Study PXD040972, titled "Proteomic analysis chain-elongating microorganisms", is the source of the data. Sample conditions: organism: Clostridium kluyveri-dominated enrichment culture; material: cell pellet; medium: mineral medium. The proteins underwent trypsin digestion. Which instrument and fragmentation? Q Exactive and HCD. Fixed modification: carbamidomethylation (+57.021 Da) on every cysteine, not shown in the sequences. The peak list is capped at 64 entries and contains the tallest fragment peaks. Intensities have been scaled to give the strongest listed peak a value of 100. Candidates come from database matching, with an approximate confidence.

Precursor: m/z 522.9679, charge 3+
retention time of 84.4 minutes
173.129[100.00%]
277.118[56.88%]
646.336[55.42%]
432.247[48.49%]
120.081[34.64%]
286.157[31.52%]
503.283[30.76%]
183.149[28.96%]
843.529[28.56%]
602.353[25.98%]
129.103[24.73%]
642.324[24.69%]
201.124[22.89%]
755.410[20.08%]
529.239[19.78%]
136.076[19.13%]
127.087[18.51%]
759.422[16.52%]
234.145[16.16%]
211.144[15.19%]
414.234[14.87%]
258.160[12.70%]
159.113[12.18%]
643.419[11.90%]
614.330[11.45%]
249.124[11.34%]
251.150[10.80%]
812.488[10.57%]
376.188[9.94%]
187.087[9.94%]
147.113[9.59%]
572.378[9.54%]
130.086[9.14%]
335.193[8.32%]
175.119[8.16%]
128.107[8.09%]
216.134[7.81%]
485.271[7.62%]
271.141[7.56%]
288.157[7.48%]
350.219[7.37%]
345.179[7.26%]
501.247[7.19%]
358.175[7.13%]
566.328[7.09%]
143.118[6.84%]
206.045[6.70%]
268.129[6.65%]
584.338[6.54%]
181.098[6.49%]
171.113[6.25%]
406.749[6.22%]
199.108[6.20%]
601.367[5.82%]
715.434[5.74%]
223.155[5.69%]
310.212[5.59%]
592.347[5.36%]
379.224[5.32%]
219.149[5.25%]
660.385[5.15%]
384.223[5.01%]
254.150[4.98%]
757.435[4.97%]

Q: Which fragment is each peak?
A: y1+ +K at 147.113; y2+ +S at 234.145; y3+ +T at 335.193; y4+ +P at 432.247; y5+ +A at 503.283; y6+ +V at 602.353; y7+ +L at 715.434; y8+ +P at 812.488; y8++ at 406.749; b4+ at 529.239; b5+ +L at 642.324; b6+ +I at 755.410; y1-H2O+ at 129.103; y1-NH3+ at 130.086; y2-H2O+ at 216.134; y4-H2O+ at 414.234; y5-H2O+ at 485.271; y6-H2O+ at 584.338; a4+ at 501.247; a5+ at 614.330; internal PLV at 310.212; internal VHL at 350.219; imm. Y at 136.076

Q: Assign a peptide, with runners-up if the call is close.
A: YEVHLIPLVAPTSK - 99%